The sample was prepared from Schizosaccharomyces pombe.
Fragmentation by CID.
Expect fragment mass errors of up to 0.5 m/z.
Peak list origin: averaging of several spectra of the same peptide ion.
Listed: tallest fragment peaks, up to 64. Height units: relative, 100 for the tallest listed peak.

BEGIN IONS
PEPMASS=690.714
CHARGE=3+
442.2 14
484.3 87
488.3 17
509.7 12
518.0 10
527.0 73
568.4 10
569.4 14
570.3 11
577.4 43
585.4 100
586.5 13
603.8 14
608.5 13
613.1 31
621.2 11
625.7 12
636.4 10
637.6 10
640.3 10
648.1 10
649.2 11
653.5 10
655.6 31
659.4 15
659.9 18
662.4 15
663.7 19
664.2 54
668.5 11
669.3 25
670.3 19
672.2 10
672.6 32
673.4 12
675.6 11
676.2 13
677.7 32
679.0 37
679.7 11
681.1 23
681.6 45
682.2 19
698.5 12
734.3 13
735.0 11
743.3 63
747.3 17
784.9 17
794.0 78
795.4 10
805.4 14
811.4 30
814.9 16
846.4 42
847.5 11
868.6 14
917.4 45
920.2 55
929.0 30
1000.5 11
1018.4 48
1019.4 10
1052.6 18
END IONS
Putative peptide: NVDISM[+15.9949]AVATPSGLITPVIR [0.99]
PTMs: oxidation on M6
Chemical formula: C90H156N24O29S
Theoretical neutral mass: 2069.1191 Da
Share of listed intensity explained: 53%
Bonds covered: 12 of 19
Source protein: Dihydrolipoyllysine-residue acetyltransferase component of pyruvate dehydrogenase complex, mitochondrial (lat1, O59816)
Organism: Schizosaccharomyces pombe
Order not shown by the fragments: N1-V2, D3-I4, S5-M6, P11-S12, P17-R20
Peak assignments: 442.2: b4; 484.3: y4; 509.7: b10^2; 527.0: y10^2; 577.4: y11^2; 585.4: y5; 586.5: y5+i; 613.1: y12^2; 662.4: y13^2; 676.2: b6; 698.5: y6; 743.3: b15^2; 747.3: b7; 794.0: b16^2; 811.4: y7; 814.9: y16^2; 846.4: b8; 847.5: b8+i; 868.6: y8; 917.4: b9; 929.0: y18^2; 1018.4: b10; 1019.4: b10+i; 1052.6: y10